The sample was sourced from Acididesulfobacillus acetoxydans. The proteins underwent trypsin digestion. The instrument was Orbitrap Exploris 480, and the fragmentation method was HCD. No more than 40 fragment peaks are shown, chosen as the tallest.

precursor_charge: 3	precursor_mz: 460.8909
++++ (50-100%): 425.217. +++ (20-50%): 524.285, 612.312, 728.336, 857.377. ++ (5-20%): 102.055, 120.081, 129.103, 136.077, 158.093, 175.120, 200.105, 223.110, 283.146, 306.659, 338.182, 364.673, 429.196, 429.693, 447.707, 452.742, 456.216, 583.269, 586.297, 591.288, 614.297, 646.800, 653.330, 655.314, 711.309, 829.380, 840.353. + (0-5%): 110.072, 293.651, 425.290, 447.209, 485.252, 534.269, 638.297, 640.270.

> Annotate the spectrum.
imm. E: 102.055
imm. Y: 136.077
y1-NH3: 158.093
y1: 175.120
b2: 200.105
y2: 338.182
b6(2+): 364.673
y3: 425.217
b7(2+): 429.196
b4: 485.252
y4: 524.285
a5: 586.297
y9(2+): 591.288
b5: 614.297
y10-NH3(2+): 646.800
y5: 653.330
y10(2+): 655.314
b6-NH3: 711.309
b6: 728.336
a7: 829.380
b7-NH3: 840.353
b7: 857.377

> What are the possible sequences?
AQREENEVSYR - very high